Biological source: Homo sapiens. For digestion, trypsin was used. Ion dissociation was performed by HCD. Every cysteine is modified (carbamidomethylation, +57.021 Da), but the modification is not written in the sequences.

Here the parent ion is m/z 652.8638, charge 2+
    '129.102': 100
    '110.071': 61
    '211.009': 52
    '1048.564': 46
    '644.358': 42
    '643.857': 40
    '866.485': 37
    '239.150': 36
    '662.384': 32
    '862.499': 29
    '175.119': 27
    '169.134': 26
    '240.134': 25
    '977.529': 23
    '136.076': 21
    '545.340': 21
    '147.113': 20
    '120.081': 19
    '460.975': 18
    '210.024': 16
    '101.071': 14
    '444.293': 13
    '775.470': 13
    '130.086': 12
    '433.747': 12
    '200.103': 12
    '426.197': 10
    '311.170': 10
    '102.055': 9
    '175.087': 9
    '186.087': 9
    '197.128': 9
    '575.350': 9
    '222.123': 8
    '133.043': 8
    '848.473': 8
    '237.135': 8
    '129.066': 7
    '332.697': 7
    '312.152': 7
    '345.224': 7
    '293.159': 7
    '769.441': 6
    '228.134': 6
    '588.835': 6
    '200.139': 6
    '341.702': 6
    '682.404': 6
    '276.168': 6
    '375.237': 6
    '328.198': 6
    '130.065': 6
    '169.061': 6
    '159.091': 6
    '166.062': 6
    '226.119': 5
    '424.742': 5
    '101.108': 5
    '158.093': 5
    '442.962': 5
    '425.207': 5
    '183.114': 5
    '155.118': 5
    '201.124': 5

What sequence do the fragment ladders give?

Precursor neutral mass is 1303.713 Da (m/z 652.8638, charge state 2+).

y series, C-terminal end first, starting from the mass of water plus a proton (19.018):
y1 175.119: +156.101 = R
y2 276.168: +101.049 = T
y3 375.237: +99.069 = V
y5 575.350: +200.113 = a gap consistent with L/I + S, or T + V
y6 662.384: +87.034 = S
y7 775.470: +113.086 = L/I
y8 862.499: +87.029 = S
y9 977.529: +115.030 = D
y10 1048.564: +71.035 = A
Difference between MH+ and the last y ion: 256.16 = a gap consistent with K + Q

What the steps support is <256.16>ADSLS<200.113>VTR; they leave the rest open. L is written for L/I.

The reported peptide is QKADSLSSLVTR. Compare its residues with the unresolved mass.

256.16 Da is QK, whose residues add up to 256.154.
200.113 Da is SL, whose residues add up to 200.116.
Its calculated mass is 1303.710 Da, and the precursor gives 1303.713.

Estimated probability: 0.99
Marked peaks: a1 at 101.071 | imm(K) at 101.108 | y1-NH3 at 158.093 | y1 at 175.119 | b2-H2O at 239.150 | b2-NH3 at 240.134 | y2 at 276.168 | b3-NH3 at 311.170 | b3 at 328.198 | y3 at 375.237 | b4-NH3 at 426.197 | y5 at 575.350 | y11 2+ at 588.835 | parent-H2O 2+ at 643.857 | parent-H2O 2+ M+1 at 644.358 | y6 at 662.384 | y7 at 775.470 | y8 at 862.499 | y9 at 977.529 | y10 at 1048.564